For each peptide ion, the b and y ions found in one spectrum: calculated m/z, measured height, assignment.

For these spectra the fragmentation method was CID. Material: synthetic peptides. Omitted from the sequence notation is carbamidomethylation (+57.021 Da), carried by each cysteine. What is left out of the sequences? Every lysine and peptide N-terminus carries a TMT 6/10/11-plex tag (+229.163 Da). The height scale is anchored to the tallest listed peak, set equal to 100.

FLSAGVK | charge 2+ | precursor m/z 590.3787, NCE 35
376.276	73	y1
377.239	65	b1
475.344	31	y2
490.323	71	b2
532.366	52	y3
577.355	30	b3
603.403	37	y4
648.392	27	b4
690.435	100	y5
705.413	36	b5
803.519	81	y6
804.482	71	b6

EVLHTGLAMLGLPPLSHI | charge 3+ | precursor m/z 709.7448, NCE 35
269.161	2	y2
356.193	1	y3
405.240	3	b5(2+)
417.248	3	y8(2+)
433.750	4	b6(2+)
469.277	2	y4
490.292	14	b7(2+)
525.811	37	b8(2+)
539.310	1	y10(2+)
566.330	3	y5
571.365	4	b3
591.331	41	b9(2+)
631.370	24	y12(2+)
647.873	84	b10(2+)
659.881	5	y13(2+)
663.382	100	y6
676.384	73	b11(2+)
732.926	81	b12(2+)
776.466	8	y7
781.452	5	b13(2+)
809.472	20	b5
829.979	2	b14(2+)
833.488	41	y8
886.521	3	b15(2+)
930.037	2	b16(2+)
946.572	11	y9
998.566	2	b17(2+)
1077.613	8	y10
1148.650	2	y11
1351.760	1	b11

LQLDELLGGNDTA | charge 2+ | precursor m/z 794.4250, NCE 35
343.254	3	b1
471.313	8	b2
477.194	5	y5
534.215	36	y6
584.397	7	b3
647.299	28	y7
699.424	26	b4
760.384	13	y8
828.466	11	b5
889.426	7	y9
941.551	31	b6
1004.453	5	y10
1054.635	100	b7
1111.656	18	b8
1168.677	8	b9
1245.596	3	y12
1282.720	5	b10